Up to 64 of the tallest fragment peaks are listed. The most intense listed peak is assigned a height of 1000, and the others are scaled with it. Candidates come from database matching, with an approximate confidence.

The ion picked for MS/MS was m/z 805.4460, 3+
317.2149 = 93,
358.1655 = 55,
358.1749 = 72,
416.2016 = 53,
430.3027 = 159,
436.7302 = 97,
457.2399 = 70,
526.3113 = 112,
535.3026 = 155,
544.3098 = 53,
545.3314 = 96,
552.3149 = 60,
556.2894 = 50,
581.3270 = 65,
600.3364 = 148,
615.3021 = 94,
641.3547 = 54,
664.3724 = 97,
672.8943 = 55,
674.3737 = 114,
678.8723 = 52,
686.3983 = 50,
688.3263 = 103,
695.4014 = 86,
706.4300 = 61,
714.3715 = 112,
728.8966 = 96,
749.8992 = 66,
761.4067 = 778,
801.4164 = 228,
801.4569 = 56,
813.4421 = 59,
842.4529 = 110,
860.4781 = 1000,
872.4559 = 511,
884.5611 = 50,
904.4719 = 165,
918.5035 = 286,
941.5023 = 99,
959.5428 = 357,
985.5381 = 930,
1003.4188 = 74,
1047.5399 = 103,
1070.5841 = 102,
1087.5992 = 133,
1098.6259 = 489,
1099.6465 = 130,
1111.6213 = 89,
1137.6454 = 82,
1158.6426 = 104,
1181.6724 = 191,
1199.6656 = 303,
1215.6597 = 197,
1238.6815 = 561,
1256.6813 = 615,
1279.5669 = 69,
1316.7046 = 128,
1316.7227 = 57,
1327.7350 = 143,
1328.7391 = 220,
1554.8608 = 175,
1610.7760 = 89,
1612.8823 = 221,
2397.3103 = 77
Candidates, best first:
  KAMLEDIAILTGAQVVSEDIGIK | 50%
  KAMLEDIAILTGAQVVSEDLGIK | 50%
Matched peaks for the first candidate: 317.2149 [y3]; 358.1749 [int. TGAQ]; 430.3027 [y4]; 436.7302 [b8 2+]; 535.3026 [y10-H2O 2+]; 544.3098 [y10 2+]; 545.3314 [y5]; 556.2894 [b5-NH3]; 600.3364 [b11 2+]; 664.3724 [b13 2+]; 674.3737 [y6]; 688.3263 [b6]; 761.4067 [y7]; 801.4164 [b7]; 842.4529 [y8-H2O]; 860.4781 [y8]; 872.4559 [b8]; 959.5428 [y9]; 985.5381 [b9]; 1070.5841 [y10-NH3]; 1087.5992 [y10]; 1098.6259 [b10]; 1158.6426 [y11]; 1181.6724 [b11-H2O]; 1199.6656 [b11]; 1215.6597 [y12]; 1238.6815 [b12-H2O]; 1256.6813 [b12]; 1316.7046 [y13]; 1327.7350 [b13]; 1328.7391 [b13 isotope]; 1554.8608 [b15]

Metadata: Sample origin: Caulobacter vibrioides NA1000. Sample details: strain: NA1000; material: whole cells. The digesting enzyme was trypsin. Analysis was carried out on timsTOF Pro.